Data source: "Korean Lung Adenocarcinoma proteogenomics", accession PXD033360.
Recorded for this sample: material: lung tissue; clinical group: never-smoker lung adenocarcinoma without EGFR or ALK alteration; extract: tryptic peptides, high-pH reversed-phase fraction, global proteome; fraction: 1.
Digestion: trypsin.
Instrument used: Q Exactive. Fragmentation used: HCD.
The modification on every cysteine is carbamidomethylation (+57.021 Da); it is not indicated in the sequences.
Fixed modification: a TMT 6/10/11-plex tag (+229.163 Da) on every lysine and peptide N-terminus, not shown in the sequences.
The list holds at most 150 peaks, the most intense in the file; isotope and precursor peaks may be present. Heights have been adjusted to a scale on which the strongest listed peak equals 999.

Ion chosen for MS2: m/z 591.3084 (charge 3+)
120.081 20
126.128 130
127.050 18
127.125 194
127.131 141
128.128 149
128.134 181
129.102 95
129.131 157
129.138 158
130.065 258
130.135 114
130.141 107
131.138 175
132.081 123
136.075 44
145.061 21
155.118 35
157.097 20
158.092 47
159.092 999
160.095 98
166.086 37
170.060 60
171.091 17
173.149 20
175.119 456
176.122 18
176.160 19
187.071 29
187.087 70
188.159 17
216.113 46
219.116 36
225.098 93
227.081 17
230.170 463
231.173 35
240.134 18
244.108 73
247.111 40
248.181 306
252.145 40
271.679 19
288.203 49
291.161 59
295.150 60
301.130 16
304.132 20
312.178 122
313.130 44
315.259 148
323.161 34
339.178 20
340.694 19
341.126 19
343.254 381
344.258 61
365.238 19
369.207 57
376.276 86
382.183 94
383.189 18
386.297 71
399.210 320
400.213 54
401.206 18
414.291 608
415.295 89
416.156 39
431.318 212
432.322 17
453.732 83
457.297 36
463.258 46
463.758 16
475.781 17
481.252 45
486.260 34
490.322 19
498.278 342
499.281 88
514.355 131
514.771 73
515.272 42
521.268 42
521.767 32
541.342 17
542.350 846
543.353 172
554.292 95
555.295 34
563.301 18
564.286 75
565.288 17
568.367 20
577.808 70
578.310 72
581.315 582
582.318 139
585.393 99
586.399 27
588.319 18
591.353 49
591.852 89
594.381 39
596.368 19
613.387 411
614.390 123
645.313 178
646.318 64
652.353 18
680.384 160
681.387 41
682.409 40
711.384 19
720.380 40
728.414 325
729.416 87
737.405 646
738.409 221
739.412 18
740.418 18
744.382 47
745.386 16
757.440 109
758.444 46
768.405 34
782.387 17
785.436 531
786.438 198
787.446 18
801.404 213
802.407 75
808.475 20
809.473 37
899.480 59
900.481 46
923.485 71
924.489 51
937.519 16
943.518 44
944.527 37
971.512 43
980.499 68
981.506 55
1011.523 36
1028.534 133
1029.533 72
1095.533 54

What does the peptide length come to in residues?
Length: 14 residues.

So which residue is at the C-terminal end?
Arginine [R].

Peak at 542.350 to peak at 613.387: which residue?
Gap of 71.037 observed, consistent with residue mass 71.037 for alanine (A).

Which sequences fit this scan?
- LAQAN[+0.9840]GWGVM[+15.9949]VSHR (secure)

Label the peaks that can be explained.
126.128 tag reporter; 127.125 tag reporter; 127.131 tag reporter; 128.128 tag reporter; 128.134 tag reporter; 129.102 int(GV-CO); 129.131 tag reporter; 129.138 tag reporter; 130.135 tag reporter; 130.141 tag reporter; 131.138 tag reporter; 157.097 int(GV); 158.092 y1-NH3; 159.092 imm W; 160.095 imm W 13C; 175.119 y1; 176.122 y1 13C; 187.071 int(AN[+0.9840]); 216.113 int(GW-CO); 219.116 int(VM[+15.9949]-CO); 225.098 int(SH); 230.170 cleaved tag; 231.173 cleaved tag 13C; 244.108 int(GW); 247.111 int(VM[+15.9949]); 291.161 y5-CH4SO++; 295.150 y2-NH3; 301.130 int(GWG); 304.132 int(GVM[+15.9949]); 312.178 y2; 315.259 a1; 323.161 y5++; 343.254 b1; 344.258 b1 13C; 369.207 y7-CH4SO++; 382.183 y3-NH3; 383.189 y3-NH3 13C; 386.297 a2; 399.210 y3; 400.213 y3 13C; 401.206 y7++; 414.291 b2; 415.295 b2 13C; 416.156 int(N[+0.9840]GWG); 481.252 y4-NH3; 498.278 y4; 499.281 y4 13C; 514.355 a3; 542.350 b3; 543.353 b3 13C; 581.315 y5-CH4SO; 582.318 y5-CH4SO 13C; 585.393 a4; 586.399 a4 13C; 613.387 b4; 614.390 b4 13C; 645.313 y5; 646.318 y5 13C; 680.384 y6-CH4SO; 681.387 y6-CH4SO 13C; 711.384 b5-NH3; 728.414 b5; 729.416 b5 13C; 737.405 y7-CH4SO; 738.409 y7-CH4SO 13C; 739.412 y7-CH4SO 13C2; 744.382 y6; 745.386 y6 13C; 757.440 a6; 758.444 a6 13C; 768.405 b6-NH3; 785.436 b6; 786.438 b6 13C; 787.446 b6 13C2; 801.404 y7; 802.407 y7 13C; 923.485 y8-CH4SO; 924.489 y8-CH4SO 13C; 943.518 a7; 944.527 a7 13C; 971.512 b7; 1028.534 b8; 1029.533 b8 13C; 1095.533 y10-CH4SO

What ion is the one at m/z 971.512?
The peak at m/z 971.512 belongs to b7, i.e. the first 7 residues (LAQANGW), charge 1+.

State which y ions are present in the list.
y1, y2, y3, y4, y5, y6 and y7.

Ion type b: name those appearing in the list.
b1, b2, b3, b4, b5, b6, b7 and b8.